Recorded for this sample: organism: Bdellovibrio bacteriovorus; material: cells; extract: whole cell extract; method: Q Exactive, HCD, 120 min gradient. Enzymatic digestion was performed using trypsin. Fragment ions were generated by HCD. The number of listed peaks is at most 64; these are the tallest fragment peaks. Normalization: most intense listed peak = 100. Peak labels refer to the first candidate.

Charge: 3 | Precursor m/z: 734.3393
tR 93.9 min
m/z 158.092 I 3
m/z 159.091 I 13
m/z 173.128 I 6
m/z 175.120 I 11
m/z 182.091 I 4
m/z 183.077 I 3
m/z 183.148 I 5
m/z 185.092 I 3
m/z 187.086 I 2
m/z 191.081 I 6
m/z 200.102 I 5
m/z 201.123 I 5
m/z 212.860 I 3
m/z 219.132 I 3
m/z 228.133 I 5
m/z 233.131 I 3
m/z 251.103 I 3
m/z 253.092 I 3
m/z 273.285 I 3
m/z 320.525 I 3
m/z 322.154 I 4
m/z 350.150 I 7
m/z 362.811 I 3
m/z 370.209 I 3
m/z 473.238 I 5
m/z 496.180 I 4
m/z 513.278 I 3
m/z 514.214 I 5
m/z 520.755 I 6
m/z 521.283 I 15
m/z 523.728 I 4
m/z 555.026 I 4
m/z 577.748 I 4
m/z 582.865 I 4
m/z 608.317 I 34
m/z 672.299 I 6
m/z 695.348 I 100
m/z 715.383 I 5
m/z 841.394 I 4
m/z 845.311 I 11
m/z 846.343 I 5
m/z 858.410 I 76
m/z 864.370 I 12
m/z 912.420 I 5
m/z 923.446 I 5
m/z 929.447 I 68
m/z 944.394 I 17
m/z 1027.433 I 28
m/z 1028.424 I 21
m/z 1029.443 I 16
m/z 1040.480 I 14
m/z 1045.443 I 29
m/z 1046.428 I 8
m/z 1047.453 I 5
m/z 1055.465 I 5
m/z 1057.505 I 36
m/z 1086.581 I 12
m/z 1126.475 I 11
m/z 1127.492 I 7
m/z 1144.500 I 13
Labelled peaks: y1 +R at 175.120; y4 +AQF at 521.283; y5 +S at 608.317; y6 +S at 695.348; y7 +Y at 858.410; y8 +A at 929.447; y9 +Q at 1057.505; b2 +YW at 350.150; b6 at 845.311; b7 +V at 944.394; b8 +T at 1045.443; b9 +V at 1144.500; b11(2+) +QA at 672.299; y1-17 at 158.092; y7-17 at 841.394; y8-17 at 912.420; y9-17 at 1040.480; b8-18 at 1027.433; b8-17 at 1028.424; b8-18(2+) at 514.214; b9-18 at 1126.475; b9-17 at 1127.492; a2 at 322.154; internal VT-28 at 173.128; internal QA at 200.102; internal VT at 201.123; internal VQ at 228.133; internal YS at 251.103; internal HD at 253.092; internal ENHD at 496.180; immonium W at 159.091
Best candidate: YWENHDVTVQAYSSAQFR (99%)
Molecular formula: C99H137N27O31
Backbone bonds with an ion: 11 of 17
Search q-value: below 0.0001
Source protein: DNA binding HTH domain-containing protein (B9G79_12555, A0A1Z3NA56)
Species: Bdellovibrio bacteriovorus